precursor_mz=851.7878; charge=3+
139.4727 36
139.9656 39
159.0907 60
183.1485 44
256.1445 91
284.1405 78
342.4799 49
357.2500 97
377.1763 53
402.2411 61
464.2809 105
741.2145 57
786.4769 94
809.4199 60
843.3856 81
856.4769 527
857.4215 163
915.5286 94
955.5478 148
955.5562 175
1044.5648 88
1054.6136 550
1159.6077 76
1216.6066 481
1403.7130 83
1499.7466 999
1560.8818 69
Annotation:
- y3 +VQR, 402.2411
- y7, 786.4769
- y8 +E, 915.5286
- y9 +E, 1044.5648
- y10 +D, 1159.6077
- y11 +G, 1216.6066
- y13 +PW, 1499.7466
- b8, 856.4769
- b9 +V, 955.5478
- b10 +V, 1054.6136
- internal PW-CO, 256.1445
- internal PW, 284.1405
- immonium W, 159.0907
Potential peptides:
1. IGLIHGHQVVPWGDEESLALVQR | strong, 90%
PTMs: none; Formula: C115H181N33O33; Calculated monoisotopic mass: 2552.3500 Da; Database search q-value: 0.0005; Source protein: Vacuolar protein sorting-associated protein 29 (LOC113502938, A0A7E5WIH7); Residues: 82-104; Neutral mass: 2552.342 Da; Order taken from the database: I1-Q8, P11-W12, S17-L20, V21-R23

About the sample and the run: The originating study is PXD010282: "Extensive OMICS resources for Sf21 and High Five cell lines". Species listed for the study: Spodoptera frugiperda and Trichoplusia ni. Sample details: strain: High Five; material: cells; extract: tryptic peptides, high pH reversed-phase prefractionated; method: MaxQuant Andromeda peak list, HCD FTMS. Protein digestion was performed with trypsin. Peaks come from MaxQuant's processed lists, in which most multiply charged fragments are given as 1+.